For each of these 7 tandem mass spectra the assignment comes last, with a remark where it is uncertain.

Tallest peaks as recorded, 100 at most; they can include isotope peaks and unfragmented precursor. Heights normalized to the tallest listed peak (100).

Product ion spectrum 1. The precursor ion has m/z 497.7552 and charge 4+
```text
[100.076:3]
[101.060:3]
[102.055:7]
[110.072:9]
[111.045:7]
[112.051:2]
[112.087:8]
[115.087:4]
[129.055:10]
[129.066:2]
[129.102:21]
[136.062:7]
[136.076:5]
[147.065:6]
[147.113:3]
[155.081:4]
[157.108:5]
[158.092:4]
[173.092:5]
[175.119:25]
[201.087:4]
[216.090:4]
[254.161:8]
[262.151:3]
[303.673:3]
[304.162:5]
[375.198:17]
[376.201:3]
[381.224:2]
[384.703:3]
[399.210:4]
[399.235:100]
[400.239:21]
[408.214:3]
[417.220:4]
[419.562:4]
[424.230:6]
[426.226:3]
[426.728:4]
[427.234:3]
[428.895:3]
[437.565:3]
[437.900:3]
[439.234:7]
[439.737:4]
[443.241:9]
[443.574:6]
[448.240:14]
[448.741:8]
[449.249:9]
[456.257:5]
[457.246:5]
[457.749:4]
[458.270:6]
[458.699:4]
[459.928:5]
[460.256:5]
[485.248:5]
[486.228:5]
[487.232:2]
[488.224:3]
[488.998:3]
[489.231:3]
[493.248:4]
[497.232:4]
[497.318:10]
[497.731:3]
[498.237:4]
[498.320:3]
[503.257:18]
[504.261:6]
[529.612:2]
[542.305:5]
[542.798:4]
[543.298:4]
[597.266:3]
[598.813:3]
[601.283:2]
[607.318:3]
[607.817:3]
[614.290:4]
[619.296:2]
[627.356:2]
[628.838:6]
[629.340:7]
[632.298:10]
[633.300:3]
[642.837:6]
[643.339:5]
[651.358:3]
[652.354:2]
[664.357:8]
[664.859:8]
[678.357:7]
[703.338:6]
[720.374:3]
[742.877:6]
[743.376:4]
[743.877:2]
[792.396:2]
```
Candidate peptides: unidentified
Neutral mass: 1986.992 Da

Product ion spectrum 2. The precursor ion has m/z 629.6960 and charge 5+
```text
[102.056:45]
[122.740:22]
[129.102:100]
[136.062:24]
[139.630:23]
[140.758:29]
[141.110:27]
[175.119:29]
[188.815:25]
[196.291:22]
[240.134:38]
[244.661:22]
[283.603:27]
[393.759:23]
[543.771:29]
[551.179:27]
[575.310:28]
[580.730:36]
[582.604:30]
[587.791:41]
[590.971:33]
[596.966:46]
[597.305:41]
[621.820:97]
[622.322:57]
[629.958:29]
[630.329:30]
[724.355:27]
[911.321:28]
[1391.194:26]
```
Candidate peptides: unknown
Neutral mass: 3143.444 Da

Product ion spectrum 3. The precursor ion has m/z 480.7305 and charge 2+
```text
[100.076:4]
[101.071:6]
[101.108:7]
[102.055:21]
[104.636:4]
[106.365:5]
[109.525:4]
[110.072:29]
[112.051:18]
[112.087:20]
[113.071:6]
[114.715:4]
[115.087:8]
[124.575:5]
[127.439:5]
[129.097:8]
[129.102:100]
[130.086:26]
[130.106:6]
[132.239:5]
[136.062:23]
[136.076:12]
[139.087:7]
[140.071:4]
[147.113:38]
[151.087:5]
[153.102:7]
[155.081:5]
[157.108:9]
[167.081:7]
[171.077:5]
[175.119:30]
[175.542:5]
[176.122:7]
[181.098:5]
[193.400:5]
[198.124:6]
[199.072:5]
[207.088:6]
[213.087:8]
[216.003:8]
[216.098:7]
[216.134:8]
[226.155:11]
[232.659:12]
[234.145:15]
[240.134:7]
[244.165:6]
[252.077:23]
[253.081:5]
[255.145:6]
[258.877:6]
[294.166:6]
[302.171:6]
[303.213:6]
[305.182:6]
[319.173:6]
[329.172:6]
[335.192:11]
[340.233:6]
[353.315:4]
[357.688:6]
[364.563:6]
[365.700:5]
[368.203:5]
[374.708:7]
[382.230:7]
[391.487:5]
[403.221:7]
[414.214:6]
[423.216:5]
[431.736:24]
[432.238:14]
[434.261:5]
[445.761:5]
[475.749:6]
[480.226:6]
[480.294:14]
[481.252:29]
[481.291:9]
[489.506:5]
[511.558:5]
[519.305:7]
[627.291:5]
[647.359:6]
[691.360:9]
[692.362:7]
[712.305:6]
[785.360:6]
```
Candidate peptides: unknown
Neutral mass: 959.446 Da

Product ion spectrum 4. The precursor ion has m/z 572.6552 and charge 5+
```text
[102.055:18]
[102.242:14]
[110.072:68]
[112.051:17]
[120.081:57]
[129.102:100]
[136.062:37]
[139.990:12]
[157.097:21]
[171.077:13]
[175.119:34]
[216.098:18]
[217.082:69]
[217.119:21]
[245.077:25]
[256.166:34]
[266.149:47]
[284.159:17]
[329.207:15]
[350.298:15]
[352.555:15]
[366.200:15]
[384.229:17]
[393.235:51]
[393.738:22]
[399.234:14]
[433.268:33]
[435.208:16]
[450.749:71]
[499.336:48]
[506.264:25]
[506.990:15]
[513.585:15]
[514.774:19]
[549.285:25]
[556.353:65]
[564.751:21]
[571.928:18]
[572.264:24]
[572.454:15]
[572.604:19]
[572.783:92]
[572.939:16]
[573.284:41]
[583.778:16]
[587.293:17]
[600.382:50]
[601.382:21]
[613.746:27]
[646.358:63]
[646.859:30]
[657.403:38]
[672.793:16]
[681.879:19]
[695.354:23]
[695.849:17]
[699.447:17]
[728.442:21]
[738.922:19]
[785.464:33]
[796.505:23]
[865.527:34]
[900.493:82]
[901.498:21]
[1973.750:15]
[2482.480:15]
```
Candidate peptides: unknown
Neutral mass: 2858.240 Da

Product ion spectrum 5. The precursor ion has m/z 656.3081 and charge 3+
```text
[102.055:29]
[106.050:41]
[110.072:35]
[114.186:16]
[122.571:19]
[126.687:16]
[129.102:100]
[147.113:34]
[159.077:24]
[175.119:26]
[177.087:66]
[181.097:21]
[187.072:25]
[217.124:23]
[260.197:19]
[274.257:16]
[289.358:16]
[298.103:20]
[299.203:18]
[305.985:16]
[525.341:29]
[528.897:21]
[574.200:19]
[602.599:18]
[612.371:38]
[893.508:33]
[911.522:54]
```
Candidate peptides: no peptide assigned
Neutral mass: 1965.902 Da

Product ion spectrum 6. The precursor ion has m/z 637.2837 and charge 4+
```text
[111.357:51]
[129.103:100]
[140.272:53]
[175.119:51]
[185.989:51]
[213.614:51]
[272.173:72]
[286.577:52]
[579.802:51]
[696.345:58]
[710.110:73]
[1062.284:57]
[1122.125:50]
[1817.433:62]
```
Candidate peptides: unassigned
Neutral mass: 2545.106 Da

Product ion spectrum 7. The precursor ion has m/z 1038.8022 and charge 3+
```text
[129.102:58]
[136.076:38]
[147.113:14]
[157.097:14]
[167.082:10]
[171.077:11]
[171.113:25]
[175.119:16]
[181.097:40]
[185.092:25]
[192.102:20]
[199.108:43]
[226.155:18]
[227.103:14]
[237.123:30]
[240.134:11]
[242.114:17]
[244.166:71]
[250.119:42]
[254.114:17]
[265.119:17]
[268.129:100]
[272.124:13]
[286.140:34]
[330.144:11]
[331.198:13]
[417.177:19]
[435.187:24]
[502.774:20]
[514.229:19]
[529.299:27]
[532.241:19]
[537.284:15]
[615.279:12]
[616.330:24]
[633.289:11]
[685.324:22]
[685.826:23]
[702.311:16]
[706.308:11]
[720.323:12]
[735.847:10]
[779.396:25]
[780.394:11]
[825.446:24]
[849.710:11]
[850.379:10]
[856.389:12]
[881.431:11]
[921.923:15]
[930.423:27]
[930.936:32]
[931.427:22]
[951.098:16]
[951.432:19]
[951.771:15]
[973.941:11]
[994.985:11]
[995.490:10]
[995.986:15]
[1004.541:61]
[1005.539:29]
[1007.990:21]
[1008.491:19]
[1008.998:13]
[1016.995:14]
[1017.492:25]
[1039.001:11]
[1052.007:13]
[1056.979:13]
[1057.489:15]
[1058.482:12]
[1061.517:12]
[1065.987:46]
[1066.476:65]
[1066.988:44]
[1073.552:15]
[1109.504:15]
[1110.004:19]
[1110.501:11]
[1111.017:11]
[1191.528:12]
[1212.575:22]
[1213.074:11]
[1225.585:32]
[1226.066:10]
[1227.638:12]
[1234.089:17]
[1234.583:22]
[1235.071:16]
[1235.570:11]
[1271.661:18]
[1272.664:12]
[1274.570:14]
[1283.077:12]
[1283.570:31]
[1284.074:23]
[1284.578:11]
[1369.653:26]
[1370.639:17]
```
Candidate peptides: {"YTPTSPSYSPSSPEYTPTS(ph)PKYSPTSPK": "98%"}
Precursor mass error: +1.7 ppm | Bonds covered: 15 of 27 | Neutral mass: 3113.385 Da
Explained peaks: 268.129 = internal-PTS-H2O, 244.166 = y(2), 1066.476 = y(19)++ isotope, 1004.541 = y(9), 129.102 = y(1)-H2O, 1065.987 = y(19)++, 1066.988 = y(19)++ 2nd isotope, 199.108 = internal-TP, 181.097 = internal-TP-H2O, 136.076 = imm(Y), 286.140 = internal-PTS, 930.936 = y(16)++ isotope, 1283.570 = y(23)++ isotope, 237.123 = a(2), 1005.539 = y(9) isotope, 529.299 = y(5), 930.423 = y(16)++, 1369.653 = y(12), 171.113 = internal-TP-CO, 779.396 = y(7), 1017.492 = y(19)-H3PO4++ isotope, 185.092 = internal-SP, 435.187 = internal-SPSY, 616.330 = y(6), 1284.074 = y(23)++ 2nd isotope, 685.826 = y(12)++ isotope, 685.324 = y(12)++, 1234.583 = y(23)-H3PO4++ isotope, 931.427 = y(16)++ 2nd isotope, 502.774 = y(9)++, 532.241 = b(5)-H2O, 1110.004 = y(20)++ isotope, 226.155 = y(2)-H2O, 1271.661 = y(12)-H3PO4, 1370.639 = y(12) isotope, 265.119 = b(2), 1234.089 = y(23)-H3PO4++, 254.114 = internal-SPS-H2O, 1235.071 = y(23)-H3PO4++ 2nd isotope, 1073.552 = y(10)-H3PO4, 1057.489 = y(19)-H2O++ isotope, 1109.504 = y(20)++, 537.284 = y(10)-H3PO4++, 921.923 = y(16)-NH3++, 147.113 = y(1), 1274.570 = y(23)-NH3++, 157.097 = y(3)-H2O++, 227.103 = internal-PE, 1016.995 = y(19)-H3PO4++, 331.198 = y(3), 272.124 = internal-SPS, 1056.979 = y(19)-H2O++, 1283.077 = y(23)++, 1272.664 = y(12)-H3PO4 isotope, 1110.501 = y(20)++ 2nd isotope, 881.431 = y(16)-H3PO4++, 633.289 = internal-PTSPSY, 973.941 = y(17)++, 1235.570 = y(23)-H3PO4++ 3rd isotope, 1284.578 = y(23)++ 3rd isotope, 1111.017 = y(20)++ 3rd isotope, 780.394 = y(7) isotope, 167.082 = internal-SP-H2O, 735.847 = y(13)++

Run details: Source species: Homo sapiens. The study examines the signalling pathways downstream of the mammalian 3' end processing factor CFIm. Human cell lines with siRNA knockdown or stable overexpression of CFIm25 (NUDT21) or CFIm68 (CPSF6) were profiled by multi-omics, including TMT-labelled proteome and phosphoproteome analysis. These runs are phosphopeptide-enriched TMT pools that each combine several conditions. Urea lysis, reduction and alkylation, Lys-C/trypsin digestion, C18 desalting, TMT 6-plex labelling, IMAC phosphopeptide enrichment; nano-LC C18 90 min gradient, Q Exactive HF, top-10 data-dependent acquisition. The spectra were recorded on Q Exactive HF.